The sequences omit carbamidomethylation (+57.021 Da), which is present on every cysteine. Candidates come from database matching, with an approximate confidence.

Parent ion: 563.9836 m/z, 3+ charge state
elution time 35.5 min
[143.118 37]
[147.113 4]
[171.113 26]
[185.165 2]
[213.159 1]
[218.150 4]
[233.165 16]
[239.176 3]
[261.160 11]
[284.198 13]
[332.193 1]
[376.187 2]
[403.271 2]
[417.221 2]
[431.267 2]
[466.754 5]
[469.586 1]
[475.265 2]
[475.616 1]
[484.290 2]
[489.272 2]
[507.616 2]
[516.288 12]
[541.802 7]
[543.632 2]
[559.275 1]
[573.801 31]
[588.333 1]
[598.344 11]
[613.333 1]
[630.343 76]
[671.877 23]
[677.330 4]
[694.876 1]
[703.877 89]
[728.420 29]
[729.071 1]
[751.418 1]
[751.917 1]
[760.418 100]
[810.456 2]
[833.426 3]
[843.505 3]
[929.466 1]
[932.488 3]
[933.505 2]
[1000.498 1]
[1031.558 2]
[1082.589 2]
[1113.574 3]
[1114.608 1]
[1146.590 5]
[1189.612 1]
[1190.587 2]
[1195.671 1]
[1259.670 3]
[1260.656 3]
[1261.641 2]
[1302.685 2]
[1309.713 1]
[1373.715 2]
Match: AVLFLDVVRPM[+15.9949]SGAAK
P(correct): 99%
Other candidates: none found
Modifications: oxidation on M11
Molecular formula: C76H128N20O21S
Precursor mass error: +0.4 ppm
Explained intensity: 92%
Bond coverage: 10 of 15
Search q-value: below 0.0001
Measured neutral mass: 1688.929 Da
Annotation: 147.113 y1 +K, 218.150 y2 +A, 677.330 y7, 833.426 y8 +R, 417.221 y8++, 466.754 y9++ +V, 1031.558 y10 +V, 516.288 y10++, 1146.590 y11 +D, 573.801 y11++, 1259.670 y12 +L, 630.343 y12++, 703.877 y13++ +F, 469.586 y13+++, 760.418 y14++ +L, 171.113 b2 +AV, 284.198 b3 +L, 431.267 b4 +F, 613.333 y7-CH4SO, 484.290 y10-CH4SO++, 1082.589 y11-CH4SO, 541.802 y11-CH4SO++, 598.344 y12-CH4SO++, 671.877 y13-CH4SO++, 694.876 y13-H2O++, 728.420 y14-CH4SO++, 751.418 y14-H2O++, 143.118 a2, 403.271 a4, 185.165 internal-VL-CO, 213.159 internal-VL, 233.165 internal-LF-CO, 261.160 internal-LF, 376.187 internal-FLD, 489.272 internal-LFLD, 751.917 y14-H2O++ M+1

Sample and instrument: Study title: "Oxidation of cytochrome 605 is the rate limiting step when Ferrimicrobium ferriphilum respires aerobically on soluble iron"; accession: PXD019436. The sample was prepared from Ferrimicrobium acidiphilum DSM 19497. The sample: strain: DSM 19497; material: cells. Enzymatic digestion was performed using trypsin. Precursors were fragmented using HCD; instrument: Orbitrap Fusion.